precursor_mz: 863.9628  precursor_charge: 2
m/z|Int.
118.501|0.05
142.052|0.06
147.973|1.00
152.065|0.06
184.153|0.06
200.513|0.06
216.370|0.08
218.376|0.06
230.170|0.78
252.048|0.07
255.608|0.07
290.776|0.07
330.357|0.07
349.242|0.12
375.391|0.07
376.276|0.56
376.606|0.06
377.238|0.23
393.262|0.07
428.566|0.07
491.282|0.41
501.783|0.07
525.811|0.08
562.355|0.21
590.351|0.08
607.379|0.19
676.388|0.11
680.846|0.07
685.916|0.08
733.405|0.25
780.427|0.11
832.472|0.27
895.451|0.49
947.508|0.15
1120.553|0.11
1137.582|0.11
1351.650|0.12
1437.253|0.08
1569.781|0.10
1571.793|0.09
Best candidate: (tmt)-FNVW(kyn)DVGGQDK(tmt), 0.90
Chemical formula: C72[13C]8H121N17[15N]2O23
Intensity explained: 60%
Cleavages seen: 8 of 10
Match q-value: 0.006
Measured neutral mass: 1725.911 Da
Order taken from the database: G8-D10
Peaks accounted for:
376.28: y1+
676.39: y4+
733.41: y5+
832.47: y6+
947.51: y7+
1137.58: y8+
377.24: b1+
491.28: b2+
590.35: b3+
780.43: b4+
895.45: b5+
1351.65: b10+
1120.55: y8-NH3+
349.24: a1+
562.36: a3+
230.17: intact tag

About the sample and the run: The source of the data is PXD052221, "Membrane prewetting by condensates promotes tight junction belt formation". The biological material was derived from Canis lupus familiaris. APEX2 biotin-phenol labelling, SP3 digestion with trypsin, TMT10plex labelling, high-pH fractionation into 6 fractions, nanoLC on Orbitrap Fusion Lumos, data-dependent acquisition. Conditions of this sample: strain: MDCK-II. Protease for the digest: trypsin. Data acquired on Orbitrap Fusion Lumos.